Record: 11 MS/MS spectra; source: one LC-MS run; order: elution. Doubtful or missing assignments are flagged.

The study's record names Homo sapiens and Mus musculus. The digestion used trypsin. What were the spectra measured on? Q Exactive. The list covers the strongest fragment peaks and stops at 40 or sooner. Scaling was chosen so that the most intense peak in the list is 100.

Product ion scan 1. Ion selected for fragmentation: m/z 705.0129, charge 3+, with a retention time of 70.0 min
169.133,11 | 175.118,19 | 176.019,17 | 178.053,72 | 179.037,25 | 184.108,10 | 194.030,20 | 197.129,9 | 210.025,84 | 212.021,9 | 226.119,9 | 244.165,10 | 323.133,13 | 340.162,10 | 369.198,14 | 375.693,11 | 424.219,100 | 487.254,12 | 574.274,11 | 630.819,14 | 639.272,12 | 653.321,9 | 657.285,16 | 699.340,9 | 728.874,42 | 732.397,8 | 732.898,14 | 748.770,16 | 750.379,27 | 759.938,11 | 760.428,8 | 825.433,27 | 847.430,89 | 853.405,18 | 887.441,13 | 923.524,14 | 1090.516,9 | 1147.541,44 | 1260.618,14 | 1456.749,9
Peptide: NPQSTEPVLGGGEPPFHGHR
Certainty: 99%
Explained intensity: 61%; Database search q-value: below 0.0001; Organism: Homo sapiens; Stretches of unproven order: N1-Q3, S4-E6, P7-V8, G11-E13, F16-H17, G18-H19
Peak assignments: 169.133 [int(PV-28)] | 175.118 [y(1)] | 184.108 [a(2)] | 197.129 [int(PV)] | 226.119 [int(PQ)] | 323.133 [b(3)-17] | 340.162 [b(3)] | 369.198 [y(3)] | 375.693 [y(6)^2] | 424.219 [y(7)^2] | 574.274 [y(11)^2] | 630.819 [y(12)^2] | 639.272 [b(6)-18] | 653.321 [y(5)] | 657.285 [b(6)] | 699.340 [prec-17^3] | 728.874 [y(14)^2] | 750.379 [y(6)] | 847.430 [y(7)] | 853.405 [b(8)] | 887.441 [y(17)^2] | 1090.516 [y(10)] | 1147.541 [y(11)] | 1260.618 [y(12)] | 1456.749 [y(14)]

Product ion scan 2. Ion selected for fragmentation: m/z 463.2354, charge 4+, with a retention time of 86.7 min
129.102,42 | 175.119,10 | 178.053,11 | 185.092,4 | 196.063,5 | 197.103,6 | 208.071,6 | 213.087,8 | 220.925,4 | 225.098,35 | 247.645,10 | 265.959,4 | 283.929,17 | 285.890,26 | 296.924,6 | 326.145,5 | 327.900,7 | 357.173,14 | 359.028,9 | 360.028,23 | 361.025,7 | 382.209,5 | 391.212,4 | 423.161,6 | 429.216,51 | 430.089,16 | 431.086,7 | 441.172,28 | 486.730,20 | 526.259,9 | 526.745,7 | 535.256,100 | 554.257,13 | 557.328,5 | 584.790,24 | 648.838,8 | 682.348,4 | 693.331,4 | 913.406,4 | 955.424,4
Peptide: not identified

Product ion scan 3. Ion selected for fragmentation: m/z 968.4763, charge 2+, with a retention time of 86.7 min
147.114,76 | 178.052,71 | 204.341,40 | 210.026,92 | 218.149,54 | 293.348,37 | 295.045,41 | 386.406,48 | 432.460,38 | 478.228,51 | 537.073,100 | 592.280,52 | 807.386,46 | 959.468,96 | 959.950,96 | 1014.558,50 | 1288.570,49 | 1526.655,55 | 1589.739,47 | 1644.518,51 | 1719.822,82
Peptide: GTAERTLATLSENNMEAK
Certainty: 90%
Explained intensity: 41%; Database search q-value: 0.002; Organism: Homo sapiens; Stretches of unproven order: G1-L10, S11-N13
Peak assignments: 147.114 [y(1)] | 218.149 [y(2)] | 478.228 [y(4)] | 592.280 [y(5)] | 959.468 [prec-18^2] | 959.950 [prec-17^2] | 1014.558 [b(10)] | 1589.739 [b(15)]

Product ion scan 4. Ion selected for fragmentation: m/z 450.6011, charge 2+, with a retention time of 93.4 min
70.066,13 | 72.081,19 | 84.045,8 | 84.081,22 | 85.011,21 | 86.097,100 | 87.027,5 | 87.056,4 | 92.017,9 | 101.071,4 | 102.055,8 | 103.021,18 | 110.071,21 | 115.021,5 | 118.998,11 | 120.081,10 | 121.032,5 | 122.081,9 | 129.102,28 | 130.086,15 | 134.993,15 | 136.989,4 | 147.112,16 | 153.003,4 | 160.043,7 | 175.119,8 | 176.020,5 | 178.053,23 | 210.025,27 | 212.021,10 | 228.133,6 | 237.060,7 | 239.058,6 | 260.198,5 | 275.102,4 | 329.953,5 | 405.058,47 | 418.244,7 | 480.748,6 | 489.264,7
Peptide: unassigned

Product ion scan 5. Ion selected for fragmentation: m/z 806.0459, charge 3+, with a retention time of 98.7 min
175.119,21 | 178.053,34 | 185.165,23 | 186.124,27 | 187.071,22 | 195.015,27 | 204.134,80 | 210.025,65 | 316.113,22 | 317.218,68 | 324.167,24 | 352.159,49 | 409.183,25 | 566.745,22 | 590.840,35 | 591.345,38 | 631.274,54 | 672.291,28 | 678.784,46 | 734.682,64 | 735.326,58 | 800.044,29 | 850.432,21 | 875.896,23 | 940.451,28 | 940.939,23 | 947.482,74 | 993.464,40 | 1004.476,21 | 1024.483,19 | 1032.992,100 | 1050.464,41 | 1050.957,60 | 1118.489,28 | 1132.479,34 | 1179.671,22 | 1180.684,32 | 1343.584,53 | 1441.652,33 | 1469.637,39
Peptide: (ac)-KAHNIEDDSRM(ox)NPEFADQIK
Certainty: 35%
Next best: K(ac)AHNIEDDSRM(ox)NPEFADQIK (10%); something unlisted (55%)
The doubt is over which residue is modified.
Peak assignments for the leading candidate: 735.326 [b(12)^2] | 800.044 [prec-18^3] | 850.432 [y(7)] | 947.482 [y(8)] | 1441.652 [a(12)] | 1469.637 [b(12)]

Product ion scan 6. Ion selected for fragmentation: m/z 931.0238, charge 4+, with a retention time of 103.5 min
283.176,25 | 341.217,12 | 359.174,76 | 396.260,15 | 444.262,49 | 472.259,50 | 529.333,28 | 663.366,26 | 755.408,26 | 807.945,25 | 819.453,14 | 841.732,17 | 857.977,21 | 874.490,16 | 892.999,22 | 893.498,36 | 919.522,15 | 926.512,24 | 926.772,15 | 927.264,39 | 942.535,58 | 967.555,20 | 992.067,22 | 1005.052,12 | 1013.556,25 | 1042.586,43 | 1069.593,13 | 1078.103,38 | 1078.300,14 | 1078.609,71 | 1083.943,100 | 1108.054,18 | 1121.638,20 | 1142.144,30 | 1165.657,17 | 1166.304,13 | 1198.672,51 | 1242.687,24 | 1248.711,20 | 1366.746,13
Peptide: no confident match

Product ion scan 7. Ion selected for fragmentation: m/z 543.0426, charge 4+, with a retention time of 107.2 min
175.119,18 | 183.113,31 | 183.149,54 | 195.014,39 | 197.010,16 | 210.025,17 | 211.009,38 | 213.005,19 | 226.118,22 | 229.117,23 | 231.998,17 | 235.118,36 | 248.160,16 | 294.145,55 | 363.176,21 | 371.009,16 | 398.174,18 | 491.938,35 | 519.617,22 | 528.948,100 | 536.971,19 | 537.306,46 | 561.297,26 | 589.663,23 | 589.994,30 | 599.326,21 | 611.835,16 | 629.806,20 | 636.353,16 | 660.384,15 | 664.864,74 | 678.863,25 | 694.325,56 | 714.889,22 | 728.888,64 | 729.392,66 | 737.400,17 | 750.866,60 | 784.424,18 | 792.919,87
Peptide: LDKKKYPYWPHQPIENL
Certainty: 90%
Explained intensity: 30%; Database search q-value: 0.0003; Stretches of unproven order: L1-D2, K3-W9, P10-H11, I14-L17
Peak assignments: 229.117 [b(2)] | 363.176 [int(PHQ)] | 528.948 [b(12)^3] | 561.297 [b(13)^3] | 611.835 [b(9)^2] | 728.888 [b(11)^2] | 729.392 [b(11)^2 13C] | 792.919 [b(12)^2]

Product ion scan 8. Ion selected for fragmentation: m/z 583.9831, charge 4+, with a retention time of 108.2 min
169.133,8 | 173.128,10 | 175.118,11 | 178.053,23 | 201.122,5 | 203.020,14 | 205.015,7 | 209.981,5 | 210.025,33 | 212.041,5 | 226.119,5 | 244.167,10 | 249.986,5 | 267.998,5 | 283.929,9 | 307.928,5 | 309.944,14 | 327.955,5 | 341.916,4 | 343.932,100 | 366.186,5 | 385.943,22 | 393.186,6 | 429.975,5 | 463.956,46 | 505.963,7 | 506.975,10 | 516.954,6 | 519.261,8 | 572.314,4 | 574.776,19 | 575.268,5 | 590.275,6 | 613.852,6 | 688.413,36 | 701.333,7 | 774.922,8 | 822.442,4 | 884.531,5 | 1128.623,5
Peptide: no confident match

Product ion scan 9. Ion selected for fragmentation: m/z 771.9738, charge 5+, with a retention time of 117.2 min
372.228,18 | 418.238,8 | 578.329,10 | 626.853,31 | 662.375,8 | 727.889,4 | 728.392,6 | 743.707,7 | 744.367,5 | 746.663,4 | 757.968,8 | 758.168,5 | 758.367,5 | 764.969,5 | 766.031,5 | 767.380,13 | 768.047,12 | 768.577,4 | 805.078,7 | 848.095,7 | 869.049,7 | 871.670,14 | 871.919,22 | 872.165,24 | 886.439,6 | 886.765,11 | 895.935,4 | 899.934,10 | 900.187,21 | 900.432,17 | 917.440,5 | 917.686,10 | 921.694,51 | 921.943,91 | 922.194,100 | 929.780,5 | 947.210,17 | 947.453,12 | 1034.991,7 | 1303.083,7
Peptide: ATSLGRPEEEEDELAHRC(cam)SSFMAPPVTDLGELRR
Certainty: 90%
Explained intensity: 21%; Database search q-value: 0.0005; Organism: Homo sapiens; Stretches of unproven order: A1-E11, H16-F21, P25-D28, L29-R34
Peak assignments: 372.228 [y(6)^2] | 418.238 [y(11)^3] | 578.329 [y(10)^2] | 626.853 [y(11)^2] | 662.375 [y(12)^2] | 727.889 [y(13)^2] | 728.392 [y(13)^2 13C] | 743.707 [y(19)^3] | 767.380 [y(20)^3] | 768.577 [prec-17^5] | 805.078 [y(21)^3] | 848.095 [y(22)^3] | 886.439 [y(23)^3]

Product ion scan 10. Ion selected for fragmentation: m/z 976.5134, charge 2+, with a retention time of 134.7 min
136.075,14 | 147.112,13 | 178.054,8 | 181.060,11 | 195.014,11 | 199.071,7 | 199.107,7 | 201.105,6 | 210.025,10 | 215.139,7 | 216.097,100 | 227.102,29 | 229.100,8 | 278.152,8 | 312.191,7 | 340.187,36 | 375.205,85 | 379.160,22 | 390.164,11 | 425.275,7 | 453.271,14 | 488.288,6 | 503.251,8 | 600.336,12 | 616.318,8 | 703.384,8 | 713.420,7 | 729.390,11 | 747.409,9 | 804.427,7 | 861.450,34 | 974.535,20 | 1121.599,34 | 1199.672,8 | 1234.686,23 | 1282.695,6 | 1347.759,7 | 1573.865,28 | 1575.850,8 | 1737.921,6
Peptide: SQYPEIIFLGTGSAIPMK
Certainty: 99%
Explained intensity: 82%; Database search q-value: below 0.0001; Organism: Homo sapiens; Stretches of unproven order: S1-Q2, P4-E5, G12-A14
Peak assignments: 136.075 [Imm-Y] | 147.112 [y(1)] | 199.071 [b(2)-17] | 199.107 [int(PE-28)] | 201.105 [int(PM-28)] | 216.097 [b(2)] | 227.102 [int(PE)] | 229.100 [int(PM)] | 278.152 [y(2)] | 340.187 [int(PEI)] | 375.205 [y(3)] | 379.160 [b(3)] | 390.164 [int(YPE)] | 453.271 [int(PEII)] | 488.288 [y(4)] | 503.251 [int(YPEI)] | 600.336 [int(PEIIF)] | 703.384 [y(7)] | 713.420 [int(PEIIFL)] | 804.427 [y(8)] | 861.450 [y(9)] | 974.535 [y(10)] | 1121.599 [y(11)] | 1234.686 [y(12)] | 1347.759 [y(13)] | 1573.865 [y(15)]

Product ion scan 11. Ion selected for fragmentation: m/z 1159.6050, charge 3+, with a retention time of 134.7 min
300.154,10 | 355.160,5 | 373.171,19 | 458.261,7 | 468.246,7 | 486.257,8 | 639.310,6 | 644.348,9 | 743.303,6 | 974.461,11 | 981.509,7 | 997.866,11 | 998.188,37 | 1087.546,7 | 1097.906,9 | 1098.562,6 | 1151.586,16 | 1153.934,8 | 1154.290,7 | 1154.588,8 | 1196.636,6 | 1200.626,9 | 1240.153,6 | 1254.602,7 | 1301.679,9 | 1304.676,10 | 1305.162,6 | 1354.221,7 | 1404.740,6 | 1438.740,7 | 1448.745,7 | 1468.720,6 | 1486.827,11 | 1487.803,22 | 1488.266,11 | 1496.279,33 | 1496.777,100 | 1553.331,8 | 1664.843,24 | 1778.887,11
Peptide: SVGELPSTVESLQKVQEQVHTLLSQDQAQAAR
Certainty: 90%
Explained intensity: 49%; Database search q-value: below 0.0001; Organism: Homo sapiens; Stretches of unproven order: S1-E4, P6-V19, S24-D26, Q27-R32
Peak assignments: 300.154 [int(GEL)] | 355.160 [b(4)-18] | 373.171 [b(4)] | 458.261 [a(5)] | 468.246 [b(5)-18] | 486.257 [b(5)] | 644.348 [y(6)] | 974.461 [y(9)] | 1087.546 [y(10)] | 1153.934 [prec-17^3] | 1200.626 [y(11)] | 1301.679 [y(12)] | 1438.740 [y(13)] | 1496.279 [y(27)^2] | 1496.777 [y(27)^2 13C]